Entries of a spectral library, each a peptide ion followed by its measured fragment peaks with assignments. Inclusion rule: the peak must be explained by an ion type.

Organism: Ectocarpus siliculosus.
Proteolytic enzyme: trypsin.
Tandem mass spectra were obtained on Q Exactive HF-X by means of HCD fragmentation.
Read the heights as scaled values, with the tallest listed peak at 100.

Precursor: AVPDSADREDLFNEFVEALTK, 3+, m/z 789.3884
[171.11, 34] = b2
[248.16, 34] = y2
[300.15, 10] = internal-VEA
[361.25, 9] = y3
[391.16, 9] = internal-FNE
[432.28, 24] = y4
[561.33, 36] = y5
[660.40, 46] = y6
[732.69, 40] = y19^3
[807.46, 62] = y7
[936.50, 30] = y8
[983.96, 16] = y17-NH3^2
[992.49, 47] = y17^2
[1039.43, 9] = b10-NH3
[1041.48, 16] = y18-NH3^2
[1050.00, 46] = y18^2
[1050.99, 26] = b19-H2O^2
[1056.47, 9] = b10
[1090.01, 13] = y19-NH3^2
[1098.52, 100] = y19^2
[1197.60, 11] = y10
[1316.60, 8] = b12
Certainty: 99%

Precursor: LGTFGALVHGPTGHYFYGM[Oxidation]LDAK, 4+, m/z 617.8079
[171.11, 100] = b2
[201.12, 12] = y2-NH3
[218.15, 72] = y2
[254.15, 13] = b3-H2O
[333.18, 14] = y3
[529.28, 16] = b6-H2O
[586.32, 18] = y6-CH4SO
[613.31, 17] = prec-H2O^4
[650.32, 31] = y6
[684.00, 15] = y19^3
[684.34, 23] = y19^3 iso1
[733.03, 12] = y20^3
[733.36, 20] = y20^3 iso1
[749.38, 31] = y7-CH4SO
[754.86, 22] = y14-CH4SO^2
[758.36, 17] = y13^2
[786.86, 36] = y14^2
[813.38, 40] = y7
[823.39, 36] = y15-CH4SO^2
[855.39, 41] = y15^2
[896.45, 30] = y8-CH4SO
[904.92, 17] = y16^2
[960.44, 41] = y8
[993.50, 13] = y19-CH4SO^2
[1025.50, 21] = y19^2
[1059.51, 21] = b20-H2O^2
[1123.51, 23] = y9
Certainty: 99%

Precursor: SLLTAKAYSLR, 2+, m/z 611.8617
[86.10, 100] = immonium L/I
[112.09, 7] = immonium R-NH3
[136.08, 27] = immonium Y
[173.13, 81] = a2
[175.12, 52] = y1
[183.11, 8] = b2-H2O
[201.12, 95] = b2
[314.21, 21] = b3
[369.22, 7] = y6^2
[397.25, 11] = b4-H2O
[404.74, 6] = y7^2
[415.26, 11] = b4
[455.26, 31] = y8^2
[468.29, 9] = b5-H2O
[511.80, 41] = y9^2
[538.30, 19] = y4
[568.35, 8] = y10^2
[602.86, 16] = prec-H2O^2
[609.34, 39] = y5
[737.43, 34] = y6
[808.47, 38] = y7
[909.52, 56] = y8
[1022.60, 22] = y9
Certainty: 99%

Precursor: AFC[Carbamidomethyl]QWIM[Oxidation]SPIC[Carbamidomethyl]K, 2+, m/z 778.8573
[120.08, 74] = immonium F
[129.10, 41] = y1-H2O
[130.09, 22] = y1-NH3
[133.04, 100] = immonium C(cam)
[147.11, 43] = y1
[159.09, 15] = immonium W
[191.12, 68] = a2
[219.11, 40] = b2
[289.13, 13] = y2-H2O
[307.14, 82] = y2
[351.15, 8] = a3
[371.17, 10] = internal-PIC[Carbamidomethyl]
[379.14, 46] = b3
[436.17, 9] = internal-FC[Carbamidomethyl]Q
[475.18, 24] = internal-C[Carbamidomethyl]QW
[507.20, 13] = b4
[517.28, 79] = y4
[586.31, 9] = y5-H2O
[588.26, 8] = internal-C[Carbamidomethyl]QWI
[604.32, 70] = y5
[661.29, 12] = y10-NH3^2
[665.29, 15] = a5
[669.80, 8] = y10^2
[670.30, 8] = y10^2 iso1
[687.35, 30] = y6-CH4SO
[693.28, 22] = b5
[751.34, 77] = y6
[800.43, 30] = y7-CH4SO
[806.36, 8] = b6
[864.43, 70] = y7
[986.51, 34] = y8-CH4SO
[1050.51, 71] = y8
[1114.58, 11] = y9-CH4SO
[1161.55, 17] = y9-NH3
[1178.57, 20] = y9
[1274.59, 8] = y10-CH4SO
[1338.60, 12] = y10
Certainty: 99%

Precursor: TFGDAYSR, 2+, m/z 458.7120
[74.06, 11] = a1
[88.04, 3] = immonium D
[112.09, 3] = immonium R-NH3
[120.08, 24] = immonium F
[136.08, 13] = immonium Y
[158.09, 3] = y1-NH3
[175.12, 28] = y1
[221.13, 100] = a2
[249.12, 10] = b2
[262.15, 3] = y2
[408.19, 3] = y7^2
[425.21, 4] = y3
[496.25, 22] = y4
[611.28, 7] = y5
[668.30, 49] = y6
Certainty: 99%